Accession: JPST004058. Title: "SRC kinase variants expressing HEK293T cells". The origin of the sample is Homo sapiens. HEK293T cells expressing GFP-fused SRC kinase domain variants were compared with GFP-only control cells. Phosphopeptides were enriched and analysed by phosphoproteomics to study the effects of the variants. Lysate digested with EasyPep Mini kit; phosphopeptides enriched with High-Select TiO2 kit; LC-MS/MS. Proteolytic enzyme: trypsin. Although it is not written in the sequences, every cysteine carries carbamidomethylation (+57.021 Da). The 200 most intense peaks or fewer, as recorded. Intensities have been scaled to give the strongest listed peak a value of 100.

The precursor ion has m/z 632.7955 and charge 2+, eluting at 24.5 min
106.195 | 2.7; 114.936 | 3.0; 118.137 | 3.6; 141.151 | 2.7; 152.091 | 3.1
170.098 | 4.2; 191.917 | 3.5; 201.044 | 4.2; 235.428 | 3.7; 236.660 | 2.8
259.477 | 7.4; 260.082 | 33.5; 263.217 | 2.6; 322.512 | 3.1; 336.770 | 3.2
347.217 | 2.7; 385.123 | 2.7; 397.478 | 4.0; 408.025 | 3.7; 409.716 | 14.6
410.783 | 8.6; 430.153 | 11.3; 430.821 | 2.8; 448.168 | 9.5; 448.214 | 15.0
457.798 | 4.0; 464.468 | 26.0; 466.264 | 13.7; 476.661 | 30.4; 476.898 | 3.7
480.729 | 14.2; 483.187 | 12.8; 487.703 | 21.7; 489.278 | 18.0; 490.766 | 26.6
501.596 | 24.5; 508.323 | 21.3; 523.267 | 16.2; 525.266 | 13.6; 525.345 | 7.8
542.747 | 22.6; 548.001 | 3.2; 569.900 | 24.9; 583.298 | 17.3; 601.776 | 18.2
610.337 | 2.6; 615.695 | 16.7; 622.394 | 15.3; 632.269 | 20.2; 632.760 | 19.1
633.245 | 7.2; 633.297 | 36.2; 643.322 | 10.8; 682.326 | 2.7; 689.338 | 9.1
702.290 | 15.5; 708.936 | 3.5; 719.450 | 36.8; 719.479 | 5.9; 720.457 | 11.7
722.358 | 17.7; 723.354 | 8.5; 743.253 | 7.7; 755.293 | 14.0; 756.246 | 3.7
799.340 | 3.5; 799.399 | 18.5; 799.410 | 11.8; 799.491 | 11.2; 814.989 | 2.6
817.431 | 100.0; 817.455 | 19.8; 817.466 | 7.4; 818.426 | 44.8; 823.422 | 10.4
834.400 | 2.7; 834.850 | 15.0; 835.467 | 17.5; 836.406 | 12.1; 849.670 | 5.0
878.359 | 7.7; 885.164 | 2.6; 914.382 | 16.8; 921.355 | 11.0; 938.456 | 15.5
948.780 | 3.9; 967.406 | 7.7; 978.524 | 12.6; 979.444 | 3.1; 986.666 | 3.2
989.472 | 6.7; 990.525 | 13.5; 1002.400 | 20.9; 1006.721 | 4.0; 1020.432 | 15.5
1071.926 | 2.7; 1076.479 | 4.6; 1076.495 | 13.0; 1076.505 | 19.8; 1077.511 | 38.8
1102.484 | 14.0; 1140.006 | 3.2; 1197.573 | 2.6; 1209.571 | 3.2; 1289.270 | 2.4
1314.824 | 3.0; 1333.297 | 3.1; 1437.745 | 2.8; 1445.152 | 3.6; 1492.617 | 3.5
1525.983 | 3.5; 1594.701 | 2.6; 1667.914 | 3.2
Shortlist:
* TSSGDPPS[Phospho]PLVK | 90%
Elemental formula: C51H86N13O22P
Theoretical neutral mass: 1263.5748 Da
Error: +1.3 ppm
Matched intensity: 18%
Taxon: Homo sapiens
Fragment annotation:
- 430.153: b5-H2O
- 448.168: b5
- 525.345: y5-H3PO4
- 622.394: y6-H3PO4
- 719.450: y7-H3PO4
- 720.457: y7-H3PO4 isotope
- 799.410: y7-H2O
- 817.431: y7
- 978.524: y10-H3PO4
- 989.472: y9
- 1076.505: y10